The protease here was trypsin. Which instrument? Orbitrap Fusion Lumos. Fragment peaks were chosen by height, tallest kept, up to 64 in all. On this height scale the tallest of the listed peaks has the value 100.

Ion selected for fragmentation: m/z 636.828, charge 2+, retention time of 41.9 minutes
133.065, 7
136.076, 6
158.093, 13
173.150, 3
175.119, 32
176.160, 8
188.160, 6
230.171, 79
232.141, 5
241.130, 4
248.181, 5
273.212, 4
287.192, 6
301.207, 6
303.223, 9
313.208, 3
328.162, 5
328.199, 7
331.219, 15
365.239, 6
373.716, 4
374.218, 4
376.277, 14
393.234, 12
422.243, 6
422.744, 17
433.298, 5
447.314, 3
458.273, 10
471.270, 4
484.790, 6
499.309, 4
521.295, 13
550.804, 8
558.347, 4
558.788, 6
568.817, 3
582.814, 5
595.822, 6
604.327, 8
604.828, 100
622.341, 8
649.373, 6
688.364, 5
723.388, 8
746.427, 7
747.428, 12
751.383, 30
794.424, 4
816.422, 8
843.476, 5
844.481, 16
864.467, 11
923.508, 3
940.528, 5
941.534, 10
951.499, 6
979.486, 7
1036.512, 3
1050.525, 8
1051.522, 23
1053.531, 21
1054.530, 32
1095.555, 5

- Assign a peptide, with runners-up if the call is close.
  (tmt)-YQTELSM(ox)R 99%

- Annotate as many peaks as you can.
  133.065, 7 [n/a]
136.076, 6 [Imm-Y]
158.093, 13 [y1-NH3]
173.150, 3 [n/a]
175.119, 32 [y1]
176.160, 8 [n/a]
188.160, 6 [n/a]
230.171, 79 [intact tag]
232.141, 5 [n/a]
241.130, 4 [n/a]
248.181, 5 [n/a]
273.212, 4 [n/a]
287.192, 6 [n/a]
301.207, 6 [n/a]
303.223, 9 [n/a]
313.208, 3 [n/a]
328.162, 5 [n/a]
328.199, 7 [n/a]
331.219, 15 [n/a]
365.239, 6 [a1]
373.716, 4 [n/a]
374.218, 4 [n/a]
376.277, 14 [n/a]
393.234, 12 [b1]
422.243, 6 [n/a]
422.744, 17 [n/a]
433.298, 5 [n/a]
447.314, 3 [n/a]
458.273, 10 [y4-CH4SO]
471.270, 4 [n/a]
484.790, 6 [n/a]
499.309, 4 [n/a]
521.295, 13 [b2]
550.804, 8 [n/a]
558.347, 4 [n/a]
558.788, 6 [n/a]
568.817, 3 [n/a]
582.814, 5 [n/a]
595.822, 6 [n/a]
604.327, 8 [b3-H2O]
604.828, 100 [parent-CH4SO^2]
622.341, 8 [b3]
649.373, 6 [n/a]
688.364, 5 [y6-CH4SO]
723.388, 8 [a4]
746.427, 7 [n/a]
747.428, 12 [n/a]
751.383, 30 [b4]
794.424, 4 [n/a]
816.422, 8 [y7-CH4SO]
843.476, 5 [n/a]
844.481, 16 [n/a]
864.467, 11 [b5]
923.508, 3 [a6]
940.528, 5 [n/a]
941.534, 10 [n/a]
951.499, 6 [b6]
979.486, 7 [n/a]
1036.512, 3 [n/a]
1050.525, 8 [n/a]
1051.522, 23 [n/a]
1053.531, 21 [n/a]
1054.530, 32 [n/a]
1095.555, 5 [n/a]

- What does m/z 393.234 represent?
  Assignment for m/z 393.234: b1, i.e. the first residue (Y), charge 1+.

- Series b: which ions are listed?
  b1, b2, b3, b4, b5 and b6.

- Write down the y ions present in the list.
  y1.

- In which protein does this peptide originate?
  Keratin, type I cuticular Ha4 (Krt34, Q9D646), residues 145 to 152.